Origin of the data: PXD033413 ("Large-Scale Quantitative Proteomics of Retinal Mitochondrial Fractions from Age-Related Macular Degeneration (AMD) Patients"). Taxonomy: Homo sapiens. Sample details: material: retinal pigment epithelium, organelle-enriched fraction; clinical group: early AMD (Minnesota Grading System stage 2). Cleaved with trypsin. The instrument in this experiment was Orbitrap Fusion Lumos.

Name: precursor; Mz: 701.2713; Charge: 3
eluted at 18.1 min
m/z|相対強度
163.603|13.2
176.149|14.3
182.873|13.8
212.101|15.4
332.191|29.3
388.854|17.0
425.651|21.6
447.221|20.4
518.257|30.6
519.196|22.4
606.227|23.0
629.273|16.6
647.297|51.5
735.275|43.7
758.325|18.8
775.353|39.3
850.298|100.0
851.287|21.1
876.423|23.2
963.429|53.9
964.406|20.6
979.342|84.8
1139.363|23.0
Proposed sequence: C[Carbamidomethyl]RSDSEDEC[Carbamidomethyl]STQEADGQK - high
Precursor mass error: -1.9 ppm | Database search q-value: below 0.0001 | Order not fixed by the main ion series: C1-D4, S10-T11, G16-K18
Fragment assignments: b7 at 850.298, b8 at 979.342, y9 at 963.429, y6 at 647.297, b6 at 735.275, y7 at 775.353, y5 at 518.257, y3 at 332.191, b5 at 606.227, b9 at 1139.363, b4 at 519.196, b7++ at 425.651, y4 at 447.221, y7-NH3 at 758.325